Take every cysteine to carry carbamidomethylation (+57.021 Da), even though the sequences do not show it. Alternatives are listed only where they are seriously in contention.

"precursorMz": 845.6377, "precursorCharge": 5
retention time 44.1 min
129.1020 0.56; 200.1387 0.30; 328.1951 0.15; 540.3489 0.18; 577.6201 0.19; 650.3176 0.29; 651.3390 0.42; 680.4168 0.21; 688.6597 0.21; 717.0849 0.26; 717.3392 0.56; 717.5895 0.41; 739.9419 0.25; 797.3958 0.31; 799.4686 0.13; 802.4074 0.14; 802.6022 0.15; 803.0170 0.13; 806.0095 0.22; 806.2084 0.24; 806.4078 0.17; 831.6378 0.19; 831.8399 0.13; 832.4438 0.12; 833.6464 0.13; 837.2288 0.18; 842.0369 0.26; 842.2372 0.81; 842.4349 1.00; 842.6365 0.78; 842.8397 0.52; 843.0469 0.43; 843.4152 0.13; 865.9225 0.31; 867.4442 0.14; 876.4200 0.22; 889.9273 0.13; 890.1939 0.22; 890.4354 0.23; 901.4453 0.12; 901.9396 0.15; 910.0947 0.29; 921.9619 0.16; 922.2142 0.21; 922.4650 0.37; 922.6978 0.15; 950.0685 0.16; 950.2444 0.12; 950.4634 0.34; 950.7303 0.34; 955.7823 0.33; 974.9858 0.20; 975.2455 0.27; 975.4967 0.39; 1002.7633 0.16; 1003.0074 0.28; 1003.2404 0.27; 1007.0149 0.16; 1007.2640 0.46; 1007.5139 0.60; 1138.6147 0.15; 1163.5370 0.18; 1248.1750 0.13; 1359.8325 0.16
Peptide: AKQVLKIISSYKHTTSIFDDFAHYEKRQEEEEVVR (good)
Mods: none
Elemental formula: C189H295N51O59
Intensity explained: 47%
Protein's organism: Homo sapiens
Observed mass: 4223.152 Da
Marked peaks: 651.3390 [y10²⁺], 797.3958 [y12²⁺], 865.9225 [y13²⁺], 577.6201 [y13³⁺], 901.4453 [y14²⁺], 974.9858 [y15²⁺], 650.3176 [y15³⁺], 688.6597 [y16³⁺], 1163.5370 [y18²⁺], 876.4200 [y21³⁺], 910.0947 [y22³⁺], 955.7823 [y23³⁺], 200.1387 [b2], 328.1951 [b3], 540.3489 [b5], 1359.8325 [b12], 680.4168 [b12²⁺], 799.4686 [b14²⁺], 950.0685 [b17²⁺], 1138.6147 [b20²⁺], 739.9419 [b13-H2O²⁺], 842.0369 [parent-H2O⁵⁺], 842.2372 [parent-NH3⁵⁺], 842.4349 [parent-NH3⁵⁺ M+1], 842.6365 [parent-NH3⁵⁺ M+2], 842.8397 [parent-NH3⁵⁺ M+3], 901.9396 [y14²⁺ M+1]

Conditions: The biological source of the sample is Homo sapiens. Cleavage enzyme: trypsin. These are HCD spectra.